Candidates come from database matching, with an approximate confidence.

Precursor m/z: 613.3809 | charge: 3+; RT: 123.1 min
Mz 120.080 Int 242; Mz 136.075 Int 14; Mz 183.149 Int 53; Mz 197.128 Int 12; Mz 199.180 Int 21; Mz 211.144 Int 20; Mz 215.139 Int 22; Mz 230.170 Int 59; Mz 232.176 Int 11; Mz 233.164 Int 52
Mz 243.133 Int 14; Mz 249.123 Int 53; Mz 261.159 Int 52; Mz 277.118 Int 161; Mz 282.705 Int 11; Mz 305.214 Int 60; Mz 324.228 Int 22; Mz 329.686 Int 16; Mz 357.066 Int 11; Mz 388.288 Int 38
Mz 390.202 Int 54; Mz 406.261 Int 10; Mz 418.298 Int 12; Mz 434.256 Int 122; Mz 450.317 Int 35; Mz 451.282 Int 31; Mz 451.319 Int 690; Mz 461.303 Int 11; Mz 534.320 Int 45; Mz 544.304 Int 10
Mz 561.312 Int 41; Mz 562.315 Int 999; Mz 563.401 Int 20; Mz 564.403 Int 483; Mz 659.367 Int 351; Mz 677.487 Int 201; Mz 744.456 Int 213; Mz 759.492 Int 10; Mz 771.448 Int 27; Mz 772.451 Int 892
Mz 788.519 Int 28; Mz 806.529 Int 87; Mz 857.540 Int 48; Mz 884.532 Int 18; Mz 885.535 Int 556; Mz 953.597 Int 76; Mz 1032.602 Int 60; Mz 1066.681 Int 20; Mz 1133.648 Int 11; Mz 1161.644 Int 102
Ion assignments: 120.080 -> immonium F | 183.149 -> internal PL-CO | 211.144 -> internal PL | 215.139 -> internal EL-CO | 233.164 -> internal LF-CO | 243.133 -> internal EL | 249.123 -> internal FE-CO | 261.159 -> internal LF | 277.118 -> internal FE | 282.705 -> y2^2 | 305.214 -> tag ion | 324.228 -> internal PLL | 390.202 -> internal LFE | 406.261 -> a1 | 434.256 -> b1 | 451.319 -> y1 | 534.320 -> a2 | 544.304 -> b2-H2O | 562.315 -> b2 | 564.403 -> y2 | 659.367 -> b3 | 677.487 -> y3 | 744.456 -> a4 | 772.451 -> b4 | 788.519 -> y4-H2O | 806.529 -> y4 | 857.540 -> a5 | 885.535 -> b5 | 953.597 -> y5 | 1032.602 -> b6 | 1066.681 -> y6 | 1133.648 -> a7 | 1161.644 -> b7
Rank 1: (tmtpro)-EQPLLFELLK(tmtpro)
Estimated confidence: firm, 99%
Mods: a TMTpro tag on the N-terminus and a TMTpro tag on K10
Error: -0.1 ppm
Share of listed intensity explained: 94%
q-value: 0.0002
Organism: Mus musculus

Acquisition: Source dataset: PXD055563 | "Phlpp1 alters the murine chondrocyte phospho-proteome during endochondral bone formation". Sample origin: Mus musculus. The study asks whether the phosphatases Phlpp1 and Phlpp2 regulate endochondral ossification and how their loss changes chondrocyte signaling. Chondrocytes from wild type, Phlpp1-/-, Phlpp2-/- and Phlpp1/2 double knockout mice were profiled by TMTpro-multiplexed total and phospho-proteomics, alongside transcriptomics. Sample conditions: material: chondrocytes; extract: total protein (unenriched); fraction: 01. The digesting enzyme was trypsin. Spectrometer: Orbitrap Fusion Lumos.